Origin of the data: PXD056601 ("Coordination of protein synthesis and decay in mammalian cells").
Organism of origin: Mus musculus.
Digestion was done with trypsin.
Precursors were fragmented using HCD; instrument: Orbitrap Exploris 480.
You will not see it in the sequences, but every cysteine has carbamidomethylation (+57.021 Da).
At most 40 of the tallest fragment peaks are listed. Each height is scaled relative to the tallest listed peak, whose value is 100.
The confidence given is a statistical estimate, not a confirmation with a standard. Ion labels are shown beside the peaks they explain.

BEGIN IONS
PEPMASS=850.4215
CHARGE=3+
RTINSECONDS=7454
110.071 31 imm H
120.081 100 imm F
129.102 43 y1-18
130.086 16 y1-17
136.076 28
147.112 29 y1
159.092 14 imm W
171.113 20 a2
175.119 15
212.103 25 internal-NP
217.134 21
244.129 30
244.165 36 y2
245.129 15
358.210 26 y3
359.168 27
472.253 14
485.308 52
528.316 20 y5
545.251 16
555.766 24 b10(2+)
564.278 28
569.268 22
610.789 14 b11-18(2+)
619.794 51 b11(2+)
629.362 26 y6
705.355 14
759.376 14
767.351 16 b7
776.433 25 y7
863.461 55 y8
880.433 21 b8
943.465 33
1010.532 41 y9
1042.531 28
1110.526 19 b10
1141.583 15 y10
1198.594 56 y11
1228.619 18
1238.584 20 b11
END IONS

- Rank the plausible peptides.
  TPGTWSHITEQIGMFSFTGLNPK (secure, 99%)